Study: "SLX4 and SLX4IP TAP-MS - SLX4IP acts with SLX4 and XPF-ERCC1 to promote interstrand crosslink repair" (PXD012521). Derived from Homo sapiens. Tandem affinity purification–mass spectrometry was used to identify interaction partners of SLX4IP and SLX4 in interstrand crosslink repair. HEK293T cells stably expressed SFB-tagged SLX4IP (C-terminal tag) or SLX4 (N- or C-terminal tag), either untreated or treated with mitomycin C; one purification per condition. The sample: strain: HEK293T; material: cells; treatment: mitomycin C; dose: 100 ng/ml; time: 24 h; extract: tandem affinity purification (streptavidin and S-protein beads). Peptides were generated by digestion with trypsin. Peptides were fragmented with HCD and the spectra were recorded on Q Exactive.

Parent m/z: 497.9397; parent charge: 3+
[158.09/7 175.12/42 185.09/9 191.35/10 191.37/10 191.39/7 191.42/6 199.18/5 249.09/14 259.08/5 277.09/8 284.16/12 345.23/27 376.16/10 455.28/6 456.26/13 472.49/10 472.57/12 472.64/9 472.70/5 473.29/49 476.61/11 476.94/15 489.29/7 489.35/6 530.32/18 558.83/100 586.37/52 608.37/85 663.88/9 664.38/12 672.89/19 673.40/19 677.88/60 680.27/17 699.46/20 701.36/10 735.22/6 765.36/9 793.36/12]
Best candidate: no reliable match
Precursor neutral mass: 1490.797 Da